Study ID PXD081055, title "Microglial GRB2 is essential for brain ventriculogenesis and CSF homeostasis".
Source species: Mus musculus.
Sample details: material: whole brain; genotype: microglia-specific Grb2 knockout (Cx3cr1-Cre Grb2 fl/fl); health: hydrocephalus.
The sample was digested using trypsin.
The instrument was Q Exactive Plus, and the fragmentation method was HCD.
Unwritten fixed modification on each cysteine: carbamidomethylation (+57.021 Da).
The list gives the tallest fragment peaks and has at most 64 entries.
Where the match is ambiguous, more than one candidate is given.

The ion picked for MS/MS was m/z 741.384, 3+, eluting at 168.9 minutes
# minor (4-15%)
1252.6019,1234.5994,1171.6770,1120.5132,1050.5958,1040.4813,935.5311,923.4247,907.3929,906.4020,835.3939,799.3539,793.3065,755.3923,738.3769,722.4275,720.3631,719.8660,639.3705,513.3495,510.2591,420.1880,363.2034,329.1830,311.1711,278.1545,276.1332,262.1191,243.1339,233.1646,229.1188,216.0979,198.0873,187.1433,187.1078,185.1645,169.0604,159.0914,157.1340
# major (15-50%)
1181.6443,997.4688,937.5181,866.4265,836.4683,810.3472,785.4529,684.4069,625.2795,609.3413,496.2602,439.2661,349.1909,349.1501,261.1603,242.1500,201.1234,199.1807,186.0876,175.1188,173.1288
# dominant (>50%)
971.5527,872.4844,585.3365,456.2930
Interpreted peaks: 175.12 y1, 456.29 y4, 585.34 y5, 684.41 y6, 785.45 y7, 872.48 y8, 971.55 y9, 1171.68 y11, 186.09 b2, 349.15 b3, 420.19 b4, 810.35 b7, 923.42 b8, 439.27 y4-NH3, 169.06 b2-NH3, 906.40 b8-NH3, 1120.51 b10-H2O, 173.13 internal SI-CO, 187.11 internal VS, 198.09 internal QS-H2O, 201.12 internal SI, 216.10 internal QS, 229.12 internal VE, 233.16 internal FI-CO, 242.15 internal IQ, 261.16 internal FI, 262.12 internal NF, 311.17 internal IQS-H2O, 329.18 internal IQS
Sequence: ANYAENFIQSIVSTVEPALR
Certainty: very high
Mods: none
Elemental formula: C99H156N26O32
Calculated mass: 2221.1379 Da
Matched intensity: 64%
Protein match: Phosphoglucomutase-1 (Pgm1, Q9D0F9)
Species: Mus musculus
Observed mass: 2221.130 Da
Peptide ends: one end was not made by the enzyme